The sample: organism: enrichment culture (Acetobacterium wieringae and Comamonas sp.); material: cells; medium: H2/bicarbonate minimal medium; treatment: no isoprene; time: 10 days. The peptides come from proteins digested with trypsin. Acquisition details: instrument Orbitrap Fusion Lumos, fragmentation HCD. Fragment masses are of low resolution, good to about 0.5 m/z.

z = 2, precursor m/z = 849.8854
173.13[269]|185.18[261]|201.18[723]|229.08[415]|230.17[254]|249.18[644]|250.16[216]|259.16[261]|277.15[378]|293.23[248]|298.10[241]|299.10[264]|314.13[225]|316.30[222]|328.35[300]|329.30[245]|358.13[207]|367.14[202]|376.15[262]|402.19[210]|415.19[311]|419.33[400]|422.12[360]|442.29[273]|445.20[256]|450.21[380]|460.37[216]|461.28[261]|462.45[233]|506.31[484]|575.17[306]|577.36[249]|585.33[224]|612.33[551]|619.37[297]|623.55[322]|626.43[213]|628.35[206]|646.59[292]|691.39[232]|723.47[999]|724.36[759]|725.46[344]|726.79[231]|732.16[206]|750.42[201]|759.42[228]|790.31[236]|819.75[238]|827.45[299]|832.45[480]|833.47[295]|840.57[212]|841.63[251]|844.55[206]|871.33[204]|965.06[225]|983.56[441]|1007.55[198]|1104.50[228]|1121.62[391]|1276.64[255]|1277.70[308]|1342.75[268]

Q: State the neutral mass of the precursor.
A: Neutral mass = 2 × (m/z − 1.00728) = 1697.756 Da.

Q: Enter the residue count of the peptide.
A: 15 residues.

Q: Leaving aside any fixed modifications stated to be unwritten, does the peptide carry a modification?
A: No, there is none to report.

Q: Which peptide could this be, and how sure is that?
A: DIEGYNEQMLSSGQK, probability 99%

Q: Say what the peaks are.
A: {"201.18": "a2", "229.08": "b2", "314.13": "y3-H2O", "358.13": "b3", "402.19": "y4-NH3", "415.19": "b4", "419.33": "y4", "506.31": "y5", "619.37": "y6", "750.42": "y7", "1007.55": "y9", "1104.50": "y10-NH3", "1121.62": "y10"}

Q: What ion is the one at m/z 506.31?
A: Identity of m/z 506.31: y5 - the last 5 residues (SSGQK), charge 1+.

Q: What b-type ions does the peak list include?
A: b2, b3 and b4.

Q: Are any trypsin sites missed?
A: Missed cleavages: none.